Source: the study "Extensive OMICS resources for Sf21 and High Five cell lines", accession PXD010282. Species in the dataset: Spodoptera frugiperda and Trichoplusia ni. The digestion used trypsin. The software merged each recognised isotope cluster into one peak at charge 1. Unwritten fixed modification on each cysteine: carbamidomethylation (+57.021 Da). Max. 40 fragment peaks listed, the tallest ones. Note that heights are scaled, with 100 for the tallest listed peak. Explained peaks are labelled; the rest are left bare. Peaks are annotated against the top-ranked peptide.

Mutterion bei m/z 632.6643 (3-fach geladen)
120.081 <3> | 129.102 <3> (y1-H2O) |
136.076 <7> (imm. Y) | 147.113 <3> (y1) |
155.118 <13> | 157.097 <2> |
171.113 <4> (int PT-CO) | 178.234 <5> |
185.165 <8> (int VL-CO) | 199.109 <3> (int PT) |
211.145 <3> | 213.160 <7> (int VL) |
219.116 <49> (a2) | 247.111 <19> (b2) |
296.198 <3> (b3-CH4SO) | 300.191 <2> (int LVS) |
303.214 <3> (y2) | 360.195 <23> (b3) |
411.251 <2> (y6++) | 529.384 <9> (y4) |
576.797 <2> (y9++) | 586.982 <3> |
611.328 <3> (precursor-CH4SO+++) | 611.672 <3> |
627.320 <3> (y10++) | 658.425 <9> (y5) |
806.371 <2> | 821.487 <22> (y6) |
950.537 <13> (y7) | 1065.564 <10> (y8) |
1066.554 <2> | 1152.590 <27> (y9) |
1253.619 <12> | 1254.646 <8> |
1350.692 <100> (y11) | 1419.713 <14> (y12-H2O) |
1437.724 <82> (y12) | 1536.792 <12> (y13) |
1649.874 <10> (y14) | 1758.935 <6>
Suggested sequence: M(+15.99)VLVSPTSDEYELLRK [99%]
Theoretical neutral mass: 1894.9710 Da
Share of listed intensity explained: 88%
Protein match: GTP-binding protein 1 (LOC113504522, A0A7E5WPH0)
Stretches of unproven order: M1-V2